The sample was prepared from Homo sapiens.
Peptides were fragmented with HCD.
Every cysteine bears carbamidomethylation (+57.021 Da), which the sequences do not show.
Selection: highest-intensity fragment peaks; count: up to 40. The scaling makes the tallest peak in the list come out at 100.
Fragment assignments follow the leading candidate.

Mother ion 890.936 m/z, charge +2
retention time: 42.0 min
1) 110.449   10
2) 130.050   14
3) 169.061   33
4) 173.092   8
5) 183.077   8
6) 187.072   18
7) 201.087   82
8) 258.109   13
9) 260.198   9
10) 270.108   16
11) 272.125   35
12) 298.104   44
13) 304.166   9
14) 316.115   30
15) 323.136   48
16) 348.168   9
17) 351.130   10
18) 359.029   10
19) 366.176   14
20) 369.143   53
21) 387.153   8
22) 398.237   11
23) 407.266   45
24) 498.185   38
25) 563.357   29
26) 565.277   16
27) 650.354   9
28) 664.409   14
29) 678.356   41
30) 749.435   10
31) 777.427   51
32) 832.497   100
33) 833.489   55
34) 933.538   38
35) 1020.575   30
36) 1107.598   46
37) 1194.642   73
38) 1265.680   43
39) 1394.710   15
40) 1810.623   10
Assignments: 832.497 is y8 | 201.087 is int(EA) | 1194.642 is y12 | 369.143 is b4-H2O | 1107.598 is y11 | 407.266 is y3 | 298.104 is b3-H2O | 1265.680 is y13 | 498.185 is b5-H2O | 933.538 is y9 | 272.125 is int(AEA) | 169.061 is b2-H2O | 316.115 is b3 | 1020.575 is y10 | 563.357 is y5 | 187.072 is b2 | 1394.710 is y14 | 664.409 is y6 | 258.109 is int(GEA) | 260.198 is y2 | 304.166 is int(GVF) | 173.092 is int(AT) | 183.077 is int(EA-H2O) | 387.153 is b4
Likeliest peptide: EGEAEASSSTPATGVFLK 99%
Calculated mass: 1779.8527 Da
Measured neutral mass: 1779.857 Da
Residues the ladder does not order: E1-G2, P11-A12, G14-V15, L17-K18